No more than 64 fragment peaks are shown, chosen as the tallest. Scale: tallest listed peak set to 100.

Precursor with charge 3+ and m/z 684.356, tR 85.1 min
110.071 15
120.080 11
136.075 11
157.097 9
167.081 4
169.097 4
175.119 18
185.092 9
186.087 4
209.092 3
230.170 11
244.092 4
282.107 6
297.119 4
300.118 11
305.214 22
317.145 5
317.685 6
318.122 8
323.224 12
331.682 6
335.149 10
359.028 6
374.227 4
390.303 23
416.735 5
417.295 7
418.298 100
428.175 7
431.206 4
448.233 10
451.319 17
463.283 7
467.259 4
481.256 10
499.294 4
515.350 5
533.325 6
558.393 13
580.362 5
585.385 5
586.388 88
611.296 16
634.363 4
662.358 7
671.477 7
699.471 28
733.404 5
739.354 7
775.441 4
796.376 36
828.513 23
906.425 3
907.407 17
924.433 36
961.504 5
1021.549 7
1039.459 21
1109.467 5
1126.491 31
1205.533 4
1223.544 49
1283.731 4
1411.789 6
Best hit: (tmtpro)-LPAIEPSDQGQYLC(cam)R, probability 99%
Modifications: a TMTpro tag on the N-terminus and carbamidomethylation on C14 | Formula: C83[13C]7H144N22[15N]2O28S | Calculated monoisotopic mass: 2050.0478 Da | Explained intensity: 76% | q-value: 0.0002 | From protein: Basement membrane-specific heparan sulfate proteoglycan core protein (Hspg2, Q05793) | Protein's organism: Mus musculus | Observed mass: 2050.046 Da
Peak identities:
- 136.075: imm(Y)
- 157.097: int(PS-28)
- 167.081: int(PS-18)
- 169.097: int(PA)
- 175.119: y1
- 185.092: int(PS)
- 186.087: int(QG)
- 244.092: int(DQ)
- 282.107: int(PSD-18)
- 300.118: int(PSD)
- 305.214: tag ion
- 318.122: y2-17
- 335.149: y2
- 390.303: a1
- 418.298: b1
- 428.175: int(PSDQ)
- 431.206: y3-17
- 448.233: y3
- 515.350: b2
- 558.393: a3
- 586.388: b3
- 611.296: y4
- 671.477: a4
- 699.471: b4
- 739.354: y5
- 796.376: y6
- 828.513: b5
- 907.407: y7-17
- 924.433: y7
- 1039.459: y8
- 1109.467: y9-17
- 1126.491: y9
- 1205.533: y10-18
- 1223.544: y10

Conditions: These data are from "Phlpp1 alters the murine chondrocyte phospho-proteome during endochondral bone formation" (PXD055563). The sample material stems from Mus musculus. Recorded for this sample: material: chondrocytes; extract: total protein (unenriched); fraction: 03. Peptides were produced with trypsin as the protease. Spectra from Orbitrap Fusion Lumos.